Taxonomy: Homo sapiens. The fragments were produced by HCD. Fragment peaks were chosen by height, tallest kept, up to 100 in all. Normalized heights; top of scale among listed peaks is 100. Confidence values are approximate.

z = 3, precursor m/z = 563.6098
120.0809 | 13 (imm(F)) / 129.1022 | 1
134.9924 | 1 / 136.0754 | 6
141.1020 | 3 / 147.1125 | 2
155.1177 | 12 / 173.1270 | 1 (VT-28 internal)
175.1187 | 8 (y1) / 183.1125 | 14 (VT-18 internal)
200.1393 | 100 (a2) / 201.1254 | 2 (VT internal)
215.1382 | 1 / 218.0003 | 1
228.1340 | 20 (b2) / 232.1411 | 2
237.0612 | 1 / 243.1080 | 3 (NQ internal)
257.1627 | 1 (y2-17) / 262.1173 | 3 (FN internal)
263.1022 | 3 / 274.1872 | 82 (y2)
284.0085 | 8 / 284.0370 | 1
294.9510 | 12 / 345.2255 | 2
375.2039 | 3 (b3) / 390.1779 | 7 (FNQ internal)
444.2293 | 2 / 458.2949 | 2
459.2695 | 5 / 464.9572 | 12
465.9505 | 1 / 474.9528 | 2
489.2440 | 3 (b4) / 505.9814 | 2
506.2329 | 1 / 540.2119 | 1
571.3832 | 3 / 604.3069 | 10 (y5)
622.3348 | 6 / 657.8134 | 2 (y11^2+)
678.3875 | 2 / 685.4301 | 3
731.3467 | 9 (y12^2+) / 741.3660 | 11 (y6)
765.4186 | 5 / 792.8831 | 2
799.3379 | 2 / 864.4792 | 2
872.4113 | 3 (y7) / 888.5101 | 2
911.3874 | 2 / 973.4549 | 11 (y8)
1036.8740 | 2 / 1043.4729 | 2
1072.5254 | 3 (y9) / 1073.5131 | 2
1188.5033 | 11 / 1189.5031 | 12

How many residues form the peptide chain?
It contains 14 residues.

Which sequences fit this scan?
NIFNQVTMHSQDVR
P(correct): 0.99